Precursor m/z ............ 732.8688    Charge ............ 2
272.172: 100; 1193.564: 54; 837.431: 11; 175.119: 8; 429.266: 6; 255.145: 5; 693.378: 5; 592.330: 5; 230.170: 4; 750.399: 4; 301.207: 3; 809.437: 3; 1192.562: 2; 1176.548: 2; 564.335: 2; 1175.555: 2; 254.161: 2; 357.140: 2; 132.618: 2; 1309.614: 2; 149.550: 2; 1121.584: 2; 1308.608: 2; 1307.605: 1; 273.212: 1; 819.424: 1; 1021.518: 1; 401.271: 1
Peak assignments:
m/z 175.119: y1+
m/z 230.170: cleaved tag
m/z 254.161: y2-H2O+
m/z 255.145: y2-NH3+
m/z 272.172: y2+
m/z 273.212: a1+
m/z 301.207: b1+
m/z 357.140: int(PSGD)
m/z 401.271: a2+
m/z 429.266: b2+
m/z 564.335: a3+
m/z 592.330: b3+
m/z 693.378: b4+
m/z 750.399: b5+
m/z 809.437: a6+
m/z 819.424: b6-H2O+
m/z 837.431: b6+
m/z 1021.518: b8+
m/z 1175.555: b10-H2O+
m/z 1176.548: b10-NH3+
m/z 1193.564: b10+
Proposed peptide: (+229.16)-AQYTGSPSGDPR
Confidence in the match: confident
Chemical formula: C59[13C]4H98N17[15N]O22; Calculated mass: 1463.7208 Da; Mass error: +1.6 ppm; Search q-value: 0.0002; Protein: Stabilizer of axonemal microtubules 3 (SAXO3, A0A1B0GTJ6); Position in protein: 135-146; Organism: Homo sapiens; Precursor neutral mass: 1463.723 Da; Order taken from the database: P7-S8, G9-D10

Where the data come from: The sample derives from Homo sapiens. Sample details: material: sperm from semen; clinical group: normal. Protease: trypsin. Fragmentation: HCD; instrument: Orbitrap Fusion.